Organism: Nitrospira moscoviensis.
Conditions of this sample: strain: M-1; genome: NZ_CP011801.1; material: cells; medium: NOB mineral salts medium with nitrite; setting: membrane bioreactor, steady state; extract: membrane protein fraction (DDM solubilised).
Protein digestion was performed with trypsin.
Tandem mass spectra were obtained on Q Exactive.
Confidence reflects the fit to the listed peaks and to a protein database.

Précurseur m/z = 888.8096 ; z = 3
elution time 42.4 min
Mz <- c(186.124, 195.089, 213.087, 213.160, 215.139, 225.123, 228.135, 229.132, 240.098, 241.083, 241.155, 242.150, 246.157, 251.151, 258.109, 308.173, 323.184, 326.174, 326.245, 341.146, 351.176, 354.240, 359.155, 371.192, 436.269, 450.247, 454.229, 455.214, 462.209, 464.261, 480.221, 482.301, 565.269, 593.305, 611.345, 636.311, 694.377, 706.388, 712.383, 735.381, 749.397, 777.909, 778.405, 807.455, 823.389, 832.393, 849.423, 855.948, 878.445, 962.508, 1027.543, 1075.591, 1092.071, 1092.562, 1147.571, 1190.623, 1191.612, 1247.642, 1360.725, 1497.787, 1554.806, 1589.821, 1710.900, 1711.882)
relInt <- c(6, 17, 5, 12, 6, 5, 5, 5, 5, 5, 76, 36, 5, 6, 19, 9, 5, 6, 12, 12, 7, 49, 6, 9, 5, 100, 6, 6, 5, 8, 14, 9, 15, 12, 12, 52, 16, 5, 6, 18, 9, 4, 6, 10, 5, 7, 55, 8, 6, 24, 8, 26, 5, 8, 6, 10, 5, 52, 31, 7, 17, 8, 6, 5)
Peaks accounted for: int. GH at 195.089; a2 at 213.160; int. TL at 215.139; int. IN at 228.135; y2-NH3 at 229.132; int. QE-H2O at 240.098; b2 at 241.155; int. LQ at 242.150; y2 at 246.157; int. HL at 251.151; int. QE at 258.109; int. GHL at 308.173; a3 at 326.245; int. QET-H2O at 341.146; int. GVGH at 351.176; b3 at 354.240; int. QET at 359.155; int. LQE at 371.192; y4 at 450.247; b4 at 482.301; y5 at 565.269; b5 at 611.345; y6 at 636.311; b6-H2O at 694.377; b6 at 712.383; y7 at 735.381; y14++ at 749.397; y15++ at 777.909; y15++ isotope at 778.405; b7-H2O at 807.455; y8-NH3 at 832.393; y8 at 849.423; y17++ at 855.948; y9 at 962.508; y20++ at 1027.543; y10 at 1075.591; y22-NH3++ at 1147.571; y11 at 1190.623; y12 at 1247.642; y13 at 1360.725; y14 at 1497.787; y15 at 1554.806; b15 at 1589.821; y17 at 1710.900
Peptide: [+27.9949]-VILQETLEGVGHLGDLINVADGFAR [strong, 85%]; alternatively none of these [very weak, 15%]
Elemental formula: C118H190N32O38; Monoisotopic mass: 2663.3919 Da; Cleavages seen: 19 of 24; Precursor neutral mass: 2663.407 Da